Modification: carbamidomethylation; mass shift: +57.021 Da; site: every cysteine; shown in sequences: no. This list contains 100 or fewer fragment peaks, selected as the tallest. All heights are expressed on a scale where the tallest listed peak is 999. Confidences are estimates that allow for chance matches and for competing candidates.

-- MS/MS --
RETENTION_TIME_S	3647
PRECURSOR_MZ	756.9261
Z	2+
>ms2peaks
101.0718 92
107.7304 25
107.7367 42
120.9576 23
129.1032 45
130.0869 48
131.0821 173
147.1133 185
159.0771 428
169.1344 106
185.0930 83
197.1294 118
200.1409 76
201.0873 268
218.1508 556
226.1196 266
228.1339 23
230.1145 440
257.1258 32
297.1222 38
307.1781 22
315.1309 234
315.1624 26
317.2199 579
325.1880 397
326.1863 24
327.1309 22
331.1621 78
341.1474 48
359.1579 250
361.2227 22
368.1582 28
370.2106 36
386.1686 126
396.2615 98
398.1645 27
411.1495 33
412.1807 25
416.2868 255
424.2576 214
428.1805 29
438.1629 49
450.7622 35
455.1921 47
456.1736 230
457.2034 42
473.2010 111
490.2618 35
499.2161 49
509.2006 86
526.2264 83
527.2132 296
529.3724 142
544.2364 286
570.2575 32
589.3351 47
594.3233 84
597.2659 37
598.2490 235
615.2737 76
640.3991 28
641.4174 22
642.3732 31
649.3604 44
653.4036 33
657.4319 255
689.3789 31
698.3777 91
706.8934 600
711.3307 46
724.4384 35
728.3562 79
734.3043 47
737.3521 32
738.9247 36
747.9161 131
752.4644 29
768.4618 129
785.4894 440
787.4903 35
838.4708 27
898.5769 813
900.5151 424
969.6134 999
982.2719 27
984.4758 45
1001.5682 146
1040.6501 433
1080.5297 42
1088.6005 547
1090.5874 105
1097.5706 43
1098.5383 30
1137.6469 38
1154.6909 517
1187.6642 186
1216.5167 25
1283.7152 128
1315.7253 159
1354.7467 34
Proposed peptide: SAAENAALQQLVVAK - very high
Mods: none; Chemical formula: C65H113N19O22; Theoretical neutral mass: 1511.8308 Da; Intensity explained: 66%; Protein match: Pulmonary surfactant-associated protein D (SFTPD, P35247); Protein positions: 293-307; Taxon: Homo sapiens; Measured neutral mass: 1511.838 Da
Assigned peaks: 147.1133 y1 | 218.1508 y2 | 317.2199 y3 | 416.2868 y4 | 529.3724 y5 | 657.4319 y6 | 785.4894 y7 | 898.5769 y8 | 969.6134 y9 | 1040.6501 y10 | 1154.6909 y11 | 642.3732 y12(2+) | 159.0771 b2 | 230.1145 b3 | 359.1579 b4 | 473.2010 b5 | 544.2364 b6 | 615.2737 b7 | 728.3562 b8 | 984.4758 b10 | 1097.5706 b11 | 129.1032 y1-H2O | 130.0869 y1-NH3 | 200.1409 y2-H2O | 640.3991 y6-NH3 | 768.4618 y7-NH3 | 341.1474 b4-H2O | 455.1921 b5-H2O | 456.1736 b5-NH3 | 526.2264 b6-H2O | 527.2132 b6-NH3 | 597.2659 b7-H2O | 598.2490 b7-NH3 | 711.3307 b8-NH3 | 1080.5297 b11-NH3 | 131.0821 a2 | 331.1621 a4 | 747.9161 prec-H2O(2+) | 201.0873 internal-AE | 257.1258 internal-QQ | 297.1222 internal-AEN-H2O | 315.1309 internal-AEN | 370.2106 internal-LQQ | 386.1686 internal-AAEN | 101.0718 immonium Q
Another precursor seems to contribute: VPQVSTPTLVEVSR, 2+, precursor 756.43. Ions: 197.1294 b2 | 325.1880 b3 | 361.2227 y3 | 424.2576 b4 | 490.2618 y4 | 589.3351 y5 | 900.5151 y8 | 1001.5682 y9 | 1088.6005 y10 | 1187.6642 y11 | 1315.7253 y12

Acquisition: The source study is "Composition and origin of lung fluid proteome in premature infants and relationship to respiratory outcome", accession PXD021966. Species: Homo sapiens. Conditions of this sample: material: tracheal aspirate; clinical group: intubated premature infant with lung injury. The proteins had been digested by trypsin. The measurements used Q Exactive as the mass spectrometer and HCD for fragmentation.